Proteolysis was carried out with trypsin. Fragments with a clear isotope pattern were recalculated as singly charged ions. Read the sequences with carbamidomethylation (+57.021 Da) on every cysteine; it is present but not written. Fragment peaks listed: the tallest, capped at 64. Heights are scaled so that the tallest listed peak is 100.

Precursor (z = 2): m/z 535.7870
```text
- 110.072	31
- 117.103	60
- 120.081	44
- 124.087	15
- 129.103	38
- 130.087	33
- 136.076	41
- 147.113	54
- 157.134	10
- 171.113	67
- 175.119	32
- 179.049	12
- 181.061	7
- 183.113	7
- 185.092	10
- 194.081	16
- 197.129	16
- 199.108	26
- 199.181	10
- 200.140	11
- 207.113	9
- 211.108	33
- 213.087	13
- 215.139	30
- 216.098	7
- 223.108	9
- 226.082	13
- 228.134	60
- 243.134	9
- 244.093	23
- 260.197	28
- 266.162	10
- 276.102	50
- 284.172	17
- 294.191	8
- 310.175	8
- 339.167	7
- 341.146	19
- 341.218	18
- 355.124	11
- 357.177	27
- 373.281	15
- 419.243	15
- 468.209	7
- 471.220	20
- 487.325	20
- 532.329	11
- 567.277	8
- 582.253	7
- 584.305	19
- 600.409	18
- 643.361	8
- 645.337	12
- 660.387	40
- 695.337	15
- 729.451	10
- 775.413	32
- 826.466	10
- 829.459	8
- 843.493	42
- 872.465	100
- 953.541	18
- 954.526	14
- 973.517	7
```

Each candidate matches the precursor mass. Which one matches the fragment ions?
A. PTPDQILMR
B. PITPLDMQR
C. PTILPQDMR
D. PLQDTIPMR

(A)
b and y ions matched: 8 for A, 2 for B, 4 for C and 2 for D.

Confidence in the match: very strong
Labelled peaks:
m/z 175.119: y1
m/z 419.243: y3
m/z 532.329: y4
m/z 660.387: y5
m/z 775.413: y6
m/z 872.465: y7
m/z 973.517: y8
m/z 199.108: b2
m/z 643.361: y5-NH3
m/z 171.113: a2
m/z 341.146: int(PDQ)
m/z 357.177: int(DQI)